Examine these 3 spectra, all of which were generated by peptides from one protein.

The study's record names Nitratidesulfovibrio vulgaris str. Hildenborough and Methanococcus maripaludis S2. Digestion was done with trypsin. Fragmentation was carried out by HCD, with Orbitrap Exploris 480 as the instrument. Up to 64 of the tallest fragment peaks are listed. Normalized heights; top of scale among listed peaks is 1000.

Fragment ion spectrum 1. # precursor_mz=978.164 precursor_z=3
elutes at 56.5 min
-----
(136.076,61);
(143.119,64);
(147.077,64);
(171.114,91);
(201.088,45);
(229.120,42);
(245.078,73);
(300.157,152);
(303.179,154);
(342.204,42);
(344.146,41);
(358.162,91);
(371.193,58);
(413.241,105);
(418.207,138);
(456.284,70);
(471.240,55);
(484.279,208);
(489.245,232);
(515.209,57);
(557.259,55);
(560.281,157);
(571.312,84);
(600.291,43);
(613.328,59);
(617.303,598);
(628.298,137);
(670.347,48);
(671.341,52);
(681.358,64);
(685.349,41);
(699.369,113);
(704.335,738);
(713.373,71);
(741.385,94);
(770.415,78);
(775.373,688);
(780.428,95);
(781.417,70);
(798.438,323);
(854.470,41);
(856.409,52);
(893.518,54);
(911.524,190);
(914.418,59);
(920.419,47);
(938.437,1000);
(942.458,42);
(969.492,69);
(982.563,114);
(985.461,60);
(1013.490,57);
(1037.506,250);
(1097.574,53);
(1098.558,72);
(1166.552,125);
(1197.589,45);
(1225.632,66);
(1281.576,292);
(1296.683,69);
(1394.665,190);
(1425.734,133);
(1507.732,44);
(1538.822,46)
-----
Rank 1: GLELASQVLADGAAEILDEVYASGAADRQ
Probability correct: 0.99
Assigned peaks: y1 (147.077), y2 (303.179), y3 (418.207), y4 (489.245), y5 (560.281), y6 (617.303), y7 (704.335), y8 (775.373), y9 (938.437), y10 (1037.506), y11 (1166.552), y12 (1281.576), y13 (1394.665), b2 (171.114), b3 (300.157), b4 (413.241), b5 (484.279), b6 (571.312), b7 (699.369), b8 (798.438), b9 (911.524), b10 (982.563), b14 (1296.683), b15 (1425.734), b16 (1538.822), y9-H2O (920.419), b7-H2O (681.358), b8-H2O (780.428), b8-NH3 (781.417), b9-H2O (893.518), a2 (143.119), a5 (456.284), internal AE (201.088), internal LD (229.120), internal DE (245.078), internal ILD (342.204), internal DEV (344.146), internal LDE (358.162), Imm-Y (136.076)

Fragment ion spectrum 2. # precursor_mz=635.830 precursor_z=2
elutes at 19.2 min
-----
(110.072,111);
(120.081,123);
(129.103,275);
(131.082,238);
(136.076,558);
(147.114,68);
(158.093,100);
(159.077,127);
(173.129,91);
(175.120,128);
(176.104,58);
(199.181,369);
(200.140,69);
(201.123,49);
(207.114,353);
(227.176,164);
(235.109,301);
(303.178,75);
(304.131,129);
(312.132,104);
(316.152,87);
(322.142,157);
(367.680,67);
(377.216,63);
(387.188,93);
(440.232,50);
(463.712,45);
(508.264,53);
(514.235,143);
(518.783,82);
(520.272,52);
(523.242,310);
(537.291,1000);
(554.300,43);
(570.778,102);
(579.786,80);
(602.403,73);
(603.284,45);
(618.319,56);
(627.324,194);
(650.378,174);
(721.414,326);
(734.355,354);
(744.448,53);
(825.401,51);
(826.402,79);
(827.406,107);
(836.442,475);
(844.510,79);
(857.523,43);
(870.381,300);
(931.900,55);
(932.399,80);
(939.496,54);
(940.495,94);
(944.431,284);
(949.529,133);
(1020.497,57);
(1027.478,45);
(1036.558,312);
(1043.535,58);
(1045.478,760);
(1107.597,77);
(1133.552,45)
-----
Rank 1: YASLDALPHGAR
Probability correct: 0.90
Assigned peaks: y1 (175.120), y3 (303.178), y5 (537.291), y6 (650.378), y7 (721.414), y8 (836.442), y9 (949.529), y10 (1036.558), y10++ (518.783), y11 (1107.597), y11++ (554.300), b2 (235.109), b3 (322.142), y1-NH3 (158.093), b3-H2O (304.131), b6-H2O (603.284), a2 (207.114), precursor-NH3++ (627.324), internal AS-CO (131.082), internal AS (159.077), internal SL-CO (173.129), internal SL (201.123), internal SLD (316.152), internal ASLD (387.188), Imm-H (110.072), Imm-Y (136.076)

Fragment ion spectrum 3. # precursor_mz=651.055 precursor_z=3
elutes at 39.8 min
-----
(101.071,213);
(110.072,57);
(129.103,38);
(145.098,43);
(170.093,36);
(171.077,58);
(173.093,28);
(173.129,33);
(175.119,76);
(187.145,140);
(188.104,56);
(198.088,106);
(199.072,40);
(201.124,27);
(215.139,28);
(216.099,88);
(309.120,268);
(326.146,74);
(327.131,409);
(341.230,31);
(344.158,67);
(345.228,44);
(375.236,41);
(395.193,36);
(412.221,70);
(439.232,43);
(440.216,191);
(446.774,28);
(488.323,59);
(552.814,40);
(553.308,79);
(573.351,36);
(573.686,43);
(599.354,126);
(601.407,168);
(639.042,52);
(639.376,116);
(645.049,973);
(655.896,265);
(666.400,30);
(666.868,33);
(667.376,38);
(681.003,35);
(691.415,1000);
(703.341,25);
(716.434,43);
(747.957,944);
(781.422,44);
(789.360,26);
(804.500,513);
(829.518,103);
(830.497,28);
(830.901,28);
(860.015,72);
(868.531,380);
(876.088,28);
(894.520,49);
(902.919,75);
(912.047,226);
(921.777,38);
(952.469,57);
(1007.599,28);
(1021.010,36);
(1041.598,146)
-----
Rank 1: QSQLLALRPDLDIISLR
Probability correct: 0.99
Assigned peaks: y1 (175.119), y3 (375.236), y4 (488.323), y5 (601.407), y6 (716.434), y7 (829.518), y9 (1041.598), y10++ (599.354), y11++ (655.896), y12++ (691.415), y13++ (747.957), y14++ (804.500), y15++ (868.531), y16++ (912.047), b2 (216.099), b3 (344.158), b9 (1007.599), y15-NH3++ (860.015), b2-H2O (198.088), b2-NH3 (199.072), b3-H2O (326.146), b3-NH3 (327.131), b4-H2O (439.232), b4-NH3 (440.216), b8-H2O++ (446.774), b10-H2O++ (552.814), b12-H2O++ (666.868), a1 (101.071), a2 (188.104), precursor-H2O+++ (645.049), internal IS-CO (173.129), internal IS (201.124), internal ALR (341.230), b12-H2O++ isotope (667.376)

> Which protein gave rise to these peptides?
Porphobilinogen deaminase (hemC, Q72AV0, Nitratidesulfovibrio vulgaris).

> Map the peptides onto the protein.
YASLDALPHGAR (112-123), QSQLLALRPDLDIISLR (132-148), GLELASQVLADGAAEILDEVYASGAADRQ (287-315).

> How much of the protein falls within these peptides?
Coverage: 58 of 315 residues, 18%.